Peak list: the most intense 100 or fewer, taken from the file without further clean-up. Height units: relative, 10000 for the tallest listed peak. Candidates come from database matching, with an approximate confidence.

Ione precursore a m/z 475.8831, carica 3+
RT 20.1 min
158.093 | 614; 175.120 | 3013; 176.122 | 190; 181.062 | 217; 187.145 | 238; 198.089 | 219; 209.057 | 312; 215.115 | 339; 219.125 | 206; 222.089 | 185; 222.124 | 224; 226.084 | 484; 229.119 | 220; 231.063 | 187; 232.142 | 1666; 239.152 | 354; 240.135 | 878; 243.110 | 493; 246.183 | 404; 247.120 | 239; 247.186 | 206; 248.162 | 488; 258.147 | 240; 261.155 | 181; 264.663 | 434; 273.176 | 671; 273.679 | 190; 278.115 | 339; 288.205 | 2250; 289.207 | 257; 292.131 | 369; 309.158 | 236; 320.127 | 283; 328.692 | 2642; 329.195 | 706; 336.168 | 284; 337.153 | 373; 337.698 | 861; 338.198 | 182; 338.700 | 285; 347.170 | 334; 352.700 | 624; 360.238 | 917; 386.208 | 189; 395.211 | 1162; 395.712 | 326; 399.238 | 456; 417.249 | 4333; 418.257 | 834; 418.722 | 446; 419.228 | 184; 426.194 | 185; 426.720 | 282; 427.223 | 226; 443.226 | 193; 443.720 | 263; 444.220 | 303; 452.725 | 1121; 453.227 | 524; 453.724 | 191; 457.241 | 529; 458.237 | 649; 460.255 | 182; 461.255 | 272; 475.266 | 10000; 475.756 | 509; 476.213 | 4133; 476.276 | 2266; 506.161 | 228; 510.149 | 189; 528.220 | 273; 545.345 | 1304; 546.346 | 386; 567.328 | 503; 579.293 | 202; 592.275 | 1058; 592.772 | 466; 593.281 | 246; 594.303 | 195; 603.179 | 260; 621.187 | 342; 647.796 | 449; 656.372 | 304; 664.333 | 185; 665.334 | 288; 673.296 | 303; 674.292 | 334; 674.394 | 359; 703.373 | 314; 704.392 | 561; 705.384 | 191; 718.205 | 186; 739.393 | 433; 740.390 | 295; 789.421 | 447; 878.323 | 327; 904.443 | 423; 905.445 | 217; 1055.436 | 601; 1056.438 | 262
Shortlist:
#1 NQKC(triox)DDEKELR	0.90
Modified residues: trioxidation on C4; Chemical formula: C54H92N18O25S; Calculated monoisotopic mass: 1424.6202 Da; Share of listed intensity explained: 44%; Measured neutral mass: 1424.627 Da
Annotated peaks:
417.25,y3
175.12,y1
328.69,y5-H2O 2+
288.21,y2
545.35,y4
395.21,y6 2+
452.73,y7 2+
592.28,y9 2+
240.14,internal-EK-H2O
337.70,y5 2+
329.20,y5-H2O 2+ isotope
273.18,y4 2+
158.09,y1-NH3
1055.44,y8
453.23,y7 2+ isotope
243.11,b2
226.08,b2-NH3
592.77,y9 2+ isotope
399.24,y3-H2O
789.42,y6
264.66,y4-NH3 2+
904.44,y7
546.35,y4 isotope
674.39,y5
215.12,a2
395.71,y6 2+ isotope
656.37,y5-H2O
528.22,y8 2+
443.72,y7-H2O 2+
1056.44,y8 isotope
289.21,y2 isotope
258.15,internal-EK
905.45,y7 isotope
453.72,y7 2+ 2nd isotope
273.68,y4 2+ isotope
176.12,y1 isotope
386.21,y6-H2O 2+
231.06,internal-DD
338.20,y5 2+ isotope

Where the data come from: Species: Bombyx mori. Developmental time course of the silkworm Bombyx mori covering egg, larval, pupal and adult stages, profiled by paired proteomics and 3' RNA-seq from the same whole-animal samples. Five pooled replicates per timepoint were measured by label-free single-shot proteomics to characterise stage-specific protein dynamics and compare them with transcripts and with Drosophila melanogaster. The sample: material: whole animal; time: egg, freshly laid (white); stage: egg. Proteins were subjected to digestion with trypsin. Spectra were recorded on Orbitrap Exploris 480 using HCD fragmentation.